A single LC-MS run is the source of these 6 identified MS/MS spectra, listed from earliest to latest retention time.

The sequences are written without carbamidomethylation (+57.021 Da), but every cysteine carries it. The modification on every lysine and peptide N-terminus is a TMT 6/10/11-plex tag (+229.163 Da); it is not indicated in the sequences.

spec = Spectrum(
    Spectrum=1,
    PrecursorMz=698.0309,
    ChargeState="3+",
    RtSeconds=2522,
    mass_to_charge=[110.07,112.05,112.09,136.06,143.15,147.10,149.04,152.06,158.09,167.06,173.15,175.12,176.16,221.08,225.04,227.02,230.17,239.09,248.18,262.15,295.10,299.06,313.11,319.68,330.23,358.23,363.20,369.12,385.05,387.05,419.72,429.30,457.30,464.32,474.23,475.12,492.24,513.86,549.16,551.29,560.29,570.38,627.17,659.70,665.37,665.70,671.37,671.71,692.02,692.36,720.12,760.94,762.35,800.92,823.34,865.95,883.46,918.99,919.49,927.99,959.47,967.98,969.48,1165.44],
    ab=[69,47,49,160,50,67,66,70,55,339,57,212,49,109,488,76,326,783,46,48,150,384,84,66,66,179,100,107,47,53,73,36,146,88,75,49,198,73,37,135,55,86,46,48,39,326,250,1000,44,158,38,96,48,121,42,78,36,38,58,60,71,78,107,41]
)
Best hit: QVIKVY(ph)SEDETSR
Posterior probability: 99%
Other contenders: none close
Identified fragments: y1+ 175.12 | y2+ 262.15 | y3+ 363.20 | y4+ 492.24 | y7+ 823.34 | y9+ 1165.44 | b1+ 358.23 | b2+ 457.30 | b3+ 570.38 | b4++ 464.32 | b5++ 513.86 | b9++ 800.92 | y1-NH3+ 158.09 | y4-H2O+ 474.23 | a1+ 330.23 | a2+ 429.30 | p-H3PO4+++ 665.37 | p-H2O+++ 692.02 | p-NH3+++ 692.36 | imm R-NH3 112.09 | cleaved tag 230.17

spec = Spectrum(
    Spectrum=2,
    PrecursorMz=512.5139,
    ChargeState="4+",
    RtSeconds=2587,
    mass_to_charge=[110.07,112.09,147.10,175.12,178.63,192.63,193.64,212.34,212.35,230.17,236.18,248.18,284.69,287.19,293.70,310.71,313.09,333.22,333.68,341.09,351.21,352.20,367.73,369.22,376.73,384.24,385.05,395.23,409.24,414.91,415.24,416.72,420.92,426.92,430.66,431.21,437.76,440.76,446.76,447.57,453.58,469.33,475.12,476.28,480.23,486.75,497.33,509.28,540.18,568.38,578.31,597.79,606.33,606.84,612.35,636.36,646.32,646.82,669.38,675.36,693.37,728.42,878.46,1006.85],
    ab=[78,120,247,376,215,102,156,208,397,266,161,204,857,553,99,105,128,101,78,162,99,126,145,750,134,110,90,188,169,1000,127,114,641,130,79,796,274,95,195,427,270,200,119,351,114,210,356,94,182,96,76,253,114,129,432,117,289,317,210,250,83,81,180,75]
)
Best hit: GPLDGSPY(ph)AQVQRPPR
Posterior probability: 85%
Other contenders: GPLDGS(ph)PYAQVQRPPR 15%
Too few site-determining ions to place the modification firmly.
Identified fragments (top candidate): y1+ 175.12 | y3+ 369.22 | y6++ 376.73 | y7++ 440.76 | y8++ 476.28 | y9++ 597.79 | y10++ 646.32 | y10+++ 431.21 | b1+ 287.19 | b2+ 384.24 | b3+ 497.33 | b4+ 612.35 | b5+ 669.38 | y3-H2O+ 351.21 | y3-NH3+ 352.20 | y5-NH3+ 636.36 | a3+ 469.33 | int. PY(ph)AQ 540.18 | imm R-NH3 112.09 | cleaved tag 230.17 | y10++ iso1 646.82

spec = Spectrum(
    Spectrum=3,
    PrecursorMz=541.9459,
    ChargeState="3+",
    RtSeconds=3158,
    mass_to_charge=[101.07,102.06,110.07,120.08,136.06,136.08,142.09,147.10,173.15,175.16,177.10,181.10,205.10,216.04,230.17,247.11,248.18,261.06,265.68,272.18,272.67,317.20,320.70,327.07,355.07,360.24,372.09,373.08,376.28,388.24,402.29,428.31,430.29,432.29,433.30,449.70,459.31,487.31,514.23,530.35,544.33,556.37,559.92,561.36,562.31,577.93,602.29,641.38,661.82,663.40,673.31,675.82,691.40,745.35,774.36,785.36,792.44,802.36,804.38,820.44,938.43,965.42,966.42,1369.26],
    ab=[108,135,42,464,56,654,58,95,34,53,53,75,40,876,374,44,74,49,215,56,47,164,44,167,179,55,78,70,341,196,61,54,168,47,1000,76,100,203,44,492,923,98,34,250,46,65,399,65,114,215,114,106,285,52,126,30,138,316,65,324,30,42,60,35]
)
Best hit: SAVGFEY(ph)QGK
Posterior probability: 99%
Other contenders: none close
Identified fragments: y1+ 376.28 | y2+ 433.30 | y3+ 561.36 | y4+ 804.38 | b1+ 317.20 | b2+ 388.24 | b3+ 487.31 | b4+ 544.33 | b5+ 691.40 | b6+ 820.44 | y3-NH3++ 272.67 | a2+ 360.24 | a3+ 459.31 | a5+ 663.40 | a6+ 792.44 | int. GF-CO 177.10 | int. GF 205.10 | int. EY(ph)-H2O 355.07 | int. Y(ph)Q 372.09 | int. EY(ph) 373.08 | imm Q 101.07 | imm E 102.06 | imm F 120.08 | imm Y 136.08 | imm Y(ph) 216.04 | cleaved tag 230.17

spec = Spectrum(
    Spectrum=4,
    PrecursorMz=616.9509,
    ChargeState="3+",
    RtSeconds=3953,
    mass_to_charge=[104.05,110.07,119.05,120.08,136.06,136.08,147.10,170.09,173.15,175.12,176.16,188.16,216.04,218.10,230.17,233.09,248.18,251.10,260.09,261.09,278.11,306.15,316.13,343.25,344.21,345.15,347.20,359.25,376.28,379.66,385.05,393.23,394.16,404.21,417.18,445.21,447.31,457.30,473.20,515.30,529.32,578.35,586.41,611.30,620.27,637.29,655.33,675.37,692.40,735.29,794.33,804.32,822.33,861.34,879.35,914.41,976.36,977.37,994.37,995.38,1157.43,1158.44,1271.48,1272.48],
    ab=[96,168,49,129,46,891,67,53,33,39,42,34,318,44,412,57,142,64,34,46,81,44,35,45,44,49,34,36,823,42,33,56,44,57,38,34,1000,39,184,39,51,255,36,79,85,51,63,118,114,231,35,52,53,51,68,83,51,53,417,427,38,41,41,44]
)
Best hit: Y(ph)FDSGDYNMAK
Posterior probability: 99%
Other contenders: none close
Identified fragments: y1+ 376.28 | y2+ 447.31 | y3+ 578.35 | y4+ 692.40 | b1+ 473.20 | b2+ 620.27 | b3+ 735.29 | b4+ 822.33 | b5+ 879.35 | b6+ 994.37 | b7+ 1157.43 | b8+ 1271.48 | y1-NH3+ 359.25 | y4-NH3+ 675.37 | b4-H2O+ 804.32 | b5-H2O+ 861.34 | b6-H2O+ 976.36 | a1+ 445.21 | a4+ 794.33 | int. DSG 260.09 | int. YN 278.11 | imm M 104.05 | imm F 120.08 | imm Y 136.08 | imm Y(ph) 216.04 | cleaved tag 230.17 | b6-H2O+ iso1 977.37 | b6+ iso1 995.38 | b7+ iso1 1158.44 | b8+ iso1 1272.48

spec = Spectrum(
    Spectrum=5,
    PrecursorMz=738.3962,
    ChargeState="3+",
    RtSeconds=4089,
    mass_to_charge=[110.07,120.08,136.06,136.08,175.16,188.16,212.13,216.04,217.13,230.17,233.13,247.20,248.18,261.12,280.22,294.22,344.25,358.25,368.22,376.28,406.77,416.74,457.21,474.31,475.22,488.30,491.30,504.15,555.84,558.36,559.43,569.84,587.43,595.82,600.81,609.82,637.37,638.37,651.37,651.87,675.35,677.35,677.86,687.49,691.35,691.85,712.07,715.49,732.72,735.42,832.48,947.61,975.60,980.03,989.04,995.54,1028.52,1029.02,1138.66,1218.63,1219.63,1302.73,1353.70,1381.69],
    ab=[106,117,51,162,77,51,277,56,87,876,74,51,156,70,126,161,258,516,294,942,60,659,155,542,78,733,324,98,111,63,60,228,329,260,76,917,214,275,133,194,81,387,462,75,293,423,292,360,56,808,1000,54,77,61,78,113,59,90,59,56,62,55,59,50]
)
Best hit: KQPYY(ph)YPPFDK
Posterior probability: 90%
Other contenders: KQPYYY(ph)PPFDK 5%
Too few site-determining ions to place the modification firmly.
Identified fragments (top candidate): y1+ 376.28 | y2+ 491.30 | y3+ 638.37 | y4+ 735.42 | y4++ 368.22 | y5+ 832.48 | y5++ 416.74 | y6+ 995.54 | b1+ 587.43 | b1++ 294.22 | b2+ 715.49 | b2++ 358.25 | b3++ 406.77 | b4+ 975.60 | b4++ 488.30 | b5+ 1218.63 | b5++ 609.82 | b6+ 1381.69 | b6++ 691.35 | b5-H2O++ 600.81 | a1+ 559.43 | a2+ 687.49 | a4+ 947.61 | a6+ 1353.70 | p-NH3+++ 732.72 | int. PY-CO 233.13 | int. PY 261.12 | int. PPFD 457.21 | int. PYY(ph) 504.15 | imm F 120.08 | imm Y 136.08 | imm Y(ph) 216.04 | cleaved tag 230.17 | b6++ iso1 691.85 | b5+ iso1 1219.63

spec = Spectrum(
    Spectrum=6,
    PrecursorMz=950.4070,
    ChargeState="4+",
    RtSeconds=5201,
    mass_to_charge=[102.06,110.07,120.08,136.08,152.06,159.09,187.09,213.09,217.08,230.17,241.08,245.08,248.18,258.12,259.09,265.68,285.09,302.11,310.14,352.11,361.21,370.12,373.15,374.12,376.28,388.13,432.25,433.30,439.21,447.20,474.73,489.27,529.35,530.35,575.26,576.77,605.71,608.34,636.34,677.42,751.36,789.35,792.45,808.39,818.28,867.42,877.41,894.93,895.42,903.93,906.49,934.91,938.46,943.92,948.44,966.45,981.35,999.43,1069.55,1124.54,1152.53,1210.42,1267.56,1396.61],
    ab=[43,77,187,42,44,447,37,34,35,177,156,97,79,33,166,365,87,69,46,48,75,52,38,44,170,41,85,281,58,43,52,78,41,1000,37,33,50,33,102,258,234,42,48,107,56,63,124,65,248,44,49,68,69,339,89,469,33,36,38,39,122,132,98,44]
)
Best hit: MAGFDGSAWDEEEEEPPDHQY(ph)YNDFPGK
Posterior probability: 90%
Other contenders: MAGFDGSAWDEEEEEPPDHQYY(ph)NDFPGK 10%
Too few site-determining ions to place the modification firmly.
Identified fragments (top candidate): y1+ 376.28 | y2+ 433.30 | y3+ 530.35 | y3++ 265.68 | y4+ 677.42 | y5+ 792.45 | y6+ 906.49 | y7+ 1069.55 | y10++ 789.35 | y13++ 943.92 | b1+ 361.21 | b2+ 432.25 | b3+ 489.27 | b4+ 636.34 | b5+ 751.36 | b6+ 808.39 | b7+ 895.42 | b8+ 966.45 | b9+ 1152.53 | b10+ 1267.56 | b11+ 1396.61 | y13-H2O++ 934.91 | y14-H2O++ 999.43 | b7-H2O+ 877.41 | b8-H2O+ 948.44 | a4+ 608.34 | a7+ 867.42 | a8+ 938.46 | a9+ 1124.54 | int. PD 213.09 | int. DE-CO 217.08 | int. EE-H2O 241.08 | int. DE 245.08 | int. AW 258.12 | int. EE 259.09 | int. WD 302.11 | int. PPD 310.14 | int. EEE-H2O 370.12 | int. AWD 373.15 | int. DEE 374.12 | int. EEE 388.13 | int. PPDH 447.20 | int. PPDHQ 575.26 | int. PPDHQY(ph) 818.28 | imm E 102.06 | imm H 110.07 | imm F 120.08 | imm Y 136.08 | imm W 159.09 | cleaved tag 230.17

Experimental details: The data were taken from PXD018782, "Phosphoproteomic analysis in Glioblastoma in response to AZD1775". Biological source: Homo sapiens. Experimental condition: strain: patient-derived xenograft line GBM84; material: glioblastoma xenograft tumour tissue; health: glioblastoma; method: TMT6plex labelling. The protease here was trypsin. Fragment ions were generated by HCD.